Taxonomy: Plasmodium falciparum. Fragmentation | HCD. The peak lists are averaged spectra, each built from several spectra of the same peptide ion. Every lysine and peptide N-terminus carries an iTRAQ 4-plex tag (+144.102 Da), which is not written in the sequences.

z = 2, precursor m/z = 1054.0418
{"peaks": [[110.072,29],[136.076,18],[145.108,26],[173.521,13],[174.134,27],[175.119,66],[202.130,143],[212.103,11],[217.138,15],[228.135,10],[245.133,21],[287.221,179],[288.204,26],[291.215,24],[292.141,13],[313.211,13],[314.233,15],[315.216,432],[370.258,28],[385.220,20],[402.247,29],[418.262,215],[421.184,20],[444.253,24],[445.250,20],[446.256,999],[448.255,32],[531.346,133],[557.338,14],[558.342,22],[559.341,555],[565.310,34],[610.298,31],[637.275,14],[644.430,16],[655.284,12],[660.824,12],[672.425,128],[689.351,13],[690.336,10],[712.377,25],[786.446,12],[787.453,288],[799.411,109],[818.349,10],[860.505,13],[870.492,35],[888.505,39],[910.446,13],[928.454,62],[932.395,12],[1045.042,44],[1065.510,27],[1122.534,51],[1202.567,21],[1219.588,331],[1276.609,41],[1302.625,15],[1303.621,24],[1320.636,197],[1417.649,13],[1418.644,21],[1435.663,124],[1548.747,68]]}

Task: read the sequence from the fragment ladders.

Precursor at m/z 1054.0418 and 2+, hence neutral mass 2106.069 Da.

y ions in order from the C-terminus, measured from water plus a proton (19.018):
y1 175.119: +156.101 = R
y2 288.204: +113.085 = L/I
y3 402.247: +114.043 = N
y4 565.310: +163.063 = Y
y5 712.377: +147.067 = F
y6 799.411: +87.034 = S
y7 928.454: +129.043 = E
y8 1065.510: +137.056 = H
y9 1122.534: +57.024 = G
y10 1219.588: +97.054 = P
y11 1320.636: +101.048 = T
y12 1435.663: +115.027 = D
y13 1548.747: +113.084 = L/I
Remainder from the last y ion to MH+: 558.33 = an open gap

b-ion series, N-terminus onward, starting at 1.007 (a proton):
b1 202.130: +201.123 = G with the terminal +144.10
b2 315.216: +113.086 = L/I
b3 446.256: +131.040 = M
b4 559.341: +113.085 = L/I
b5 672.425: +113.084 = L/I
b6 787.453: +115.028 = D
b7 888.505: +101.052 = T

Match: GIMIIDTPGHESFYNLR, calculated mass 2106.069 Da. Caveat: nothing in these steps tells L from I.

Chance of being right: 99%
Ion assignments: 175.119 y1 | 288.204 y2 | 402.247 y3 | 565.310 y4 | 712.377 y5 | 799.411 y6 | 928.454 y7 | 1065.510 y8 | 1122.534 y9 | 1219.588 y10 | 610.298 y10++ | 1320.636 y11 | 660.824 y11++ | 1435.663 y12 | 1548.747 y13 | 202.130 b1 | 315.216 b2 | 446.256 b3 | 559.341 b4 | 672.425 b5 | 787.453 b6 | 888.505 b7 | 910.446 b15++ | 385.220 y3-NH3 | 1202.567 y10-NH3 | 1302.625 y11-H2O | 1303.621 y11-NH3 | 1417.649 y12-H2O | 1418.644 y12-NH3 | 870.492 b7-H2O | 689.351 b12-H2O++ | 174.134 a1 | 287.221 a2 | 418.262 a3 | 531.346 a4 | 644.430 a5 | 860.505 a7 | 1045.042 precursor-H2O++ | 217.138 int(IM-CO) | 228.135 int(NL) | 245.133 int(IM) | 292.141 int(PGH) | 421.184 int(PGHE) | 655.284 int(PGHESF) | 110.072 immonium H | 136.076 immonium Y | 145.108 intact tag